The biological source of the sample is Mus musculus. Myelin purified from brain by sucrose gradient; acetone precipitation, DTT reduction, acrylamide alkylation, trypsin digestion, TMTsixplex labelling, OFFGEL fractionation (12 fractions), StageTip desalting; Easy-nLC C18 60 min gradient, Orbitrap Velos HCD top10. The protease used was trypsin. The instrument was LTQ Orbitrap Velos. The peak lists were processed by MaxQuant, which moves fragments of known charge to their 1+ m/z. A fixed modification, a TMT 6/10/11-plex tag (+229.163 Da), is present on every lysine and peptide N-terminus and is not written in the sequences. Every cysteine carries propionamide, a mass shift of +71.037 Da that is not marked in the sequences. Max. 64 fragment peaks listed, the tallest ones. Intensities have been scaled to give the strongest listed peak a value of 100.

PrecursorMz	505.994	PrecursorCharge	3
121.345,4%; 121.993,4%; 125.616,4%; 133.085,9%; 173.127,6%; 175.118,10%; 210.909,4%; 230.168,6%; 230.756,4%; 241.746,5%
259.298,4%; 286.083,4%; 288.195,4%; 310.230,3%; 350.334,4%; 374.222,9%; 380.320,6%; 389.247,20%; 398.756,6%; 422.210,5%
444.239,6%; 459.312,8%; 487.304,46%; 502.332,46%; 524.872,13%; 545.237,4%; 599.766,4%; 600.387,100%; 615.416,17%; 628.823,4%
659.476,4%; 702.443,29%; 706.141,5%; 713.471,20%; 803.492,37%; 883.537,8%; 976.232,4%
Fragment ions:
ion	m/z
y1	175.118
intact tag	230.168
b2	374.222
y3	389.247
a3	459.312
b3	487.304
y4	502.332
b4	600.387
y5	615.416
y6	702.443
b5	713.471
y7	803.492
b7-H2O	883.537
Sequences that fit: {"SGLLLTSILTIR": 0.99}
Mods: only the fixed ones
Formula: C66[13C]4H127N16[15N]O19
Monoisotopic mass: 1514.9599 Da
Matched intensity: 75%
From protein: Myelin-associated glycoprotein (Mag, P20917)
Protein's organism: Mus musculus
Order not fixed by the main ion series: S1-G2, T10-I11